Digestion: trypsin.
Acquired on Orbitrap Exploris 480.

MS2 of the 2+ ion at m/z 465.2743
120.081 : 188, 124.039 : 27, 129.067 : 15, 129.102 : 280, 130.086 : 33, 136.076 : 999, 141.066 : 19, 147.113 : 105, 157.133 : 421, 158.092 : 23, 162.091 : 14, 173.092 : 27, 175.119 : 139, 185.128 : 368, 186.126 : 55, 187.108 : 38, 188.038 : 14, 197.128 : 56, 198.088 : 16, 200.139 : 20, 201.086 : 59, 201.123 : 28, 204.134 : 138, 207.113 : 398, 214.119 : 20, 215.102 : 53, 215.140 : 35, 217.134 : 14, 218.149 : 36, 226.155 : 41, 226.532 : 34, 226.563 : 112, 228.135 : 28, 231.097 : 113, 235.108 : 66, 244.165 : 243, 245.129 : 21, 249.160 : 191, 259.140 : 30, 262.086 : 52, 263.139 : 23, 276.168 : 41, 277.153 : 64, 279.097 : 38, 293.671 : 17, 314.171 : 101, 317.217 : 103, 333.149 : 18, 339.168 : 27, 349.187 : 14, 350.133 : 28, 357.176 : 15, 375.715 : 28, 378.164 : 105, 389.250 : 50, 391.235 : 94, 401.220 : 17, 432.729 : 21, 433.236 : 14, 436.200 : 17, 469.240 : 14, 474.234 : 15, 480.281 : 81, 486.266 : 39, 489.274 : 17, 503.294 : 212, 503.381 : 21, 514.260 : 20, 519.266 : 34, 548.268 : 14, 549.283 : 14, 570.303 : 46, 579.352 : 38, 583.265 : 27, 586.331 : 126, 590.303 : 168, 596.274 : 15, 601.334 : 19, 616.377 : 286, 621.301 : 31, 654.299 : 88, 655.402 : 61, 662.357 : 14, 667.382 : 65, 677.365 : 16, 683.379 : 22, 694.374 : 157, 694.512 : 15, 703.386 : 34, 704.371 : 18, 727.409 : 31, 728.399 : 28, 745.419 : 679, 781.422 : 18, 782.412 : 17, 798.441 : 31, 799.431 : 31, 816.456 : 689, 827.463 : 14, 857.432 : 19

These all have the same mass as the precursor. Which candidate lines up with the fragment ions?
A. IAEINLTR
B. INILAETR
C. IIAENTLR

A fits best. b and y ions matched in the spectrum: 9 for A, 4 for B and 5 for C.

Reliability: almost certain
Peaks accounted for:
* 816.46 = y7
* 745.42 = y6
* 157.13 = a2
* 185.13 = b2
* 616.38 = y5
* 503.29 = y4
* 175.12 = y1
* 314.17 = b3
* 389.25 = y3
* 276.17 = y2
* 486.27 = y4-NH3
* 727.41 = y6-H2O
* 799.43 = y7-NH3
* 798.44 = y7-H2O
* 259.14 = y2-NH3
* 728.40 = y6-NH3
* 339.17 = EIN-H2O internal
* 158.09 = y1-NH3
* 357.18 = EIN internal